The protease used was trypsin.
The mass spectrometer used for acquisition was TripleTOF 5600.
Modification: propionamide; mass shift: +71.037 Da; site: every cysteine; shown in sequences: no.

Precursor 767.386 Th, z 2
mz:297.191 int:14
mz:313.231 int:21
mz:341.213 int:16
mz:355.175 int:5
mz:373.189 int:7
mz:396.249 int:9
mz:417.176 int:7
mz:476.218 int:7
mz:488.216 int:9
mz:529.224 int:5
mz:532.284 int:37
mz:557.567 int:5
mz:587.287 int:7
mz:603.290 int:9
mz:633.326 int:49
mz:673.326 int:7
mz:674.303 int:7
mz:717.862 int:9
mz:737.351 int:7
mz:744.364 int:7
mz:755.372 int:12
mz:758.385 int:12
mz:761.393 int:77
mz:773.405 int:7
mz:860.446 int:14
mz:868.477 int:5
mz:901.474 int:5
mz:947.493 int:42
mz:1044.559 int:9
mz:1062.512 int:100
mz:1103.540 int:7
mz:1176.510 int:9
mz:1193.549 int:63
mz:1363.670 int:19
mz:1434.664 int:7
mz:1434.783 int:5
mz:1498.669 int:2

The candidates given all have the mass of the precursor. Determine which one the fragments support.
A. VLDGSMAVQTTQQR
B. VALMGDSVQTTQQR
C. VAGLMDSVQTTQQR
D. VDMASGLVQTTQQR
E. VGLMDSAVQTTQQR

VAGLMDSVQTTQQR, choice C. The number of matched b and y ions is 7 for A, 10 for B, 12 for C, 7 for D and 7 for E.

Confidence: high
Interpreted peaks: b4 = 341.21, internal-AGLM = 373.19, y4 = 532.28, b6 = 587.29, y5 = 633.33, y12-H2O^2 = 673.33, y13^2 = 717.86, y6-NH3 = 744.36, b8-H2O = 755.37, prec-H2O^2 = 758.39, y6 = 761.39, y7 = 860.45, y8 = 947.49, y9 = 1062.51, b11 = 1103.54, y10-NH3 = 1176.51, y10 = 1193.55, y12 = 1363.67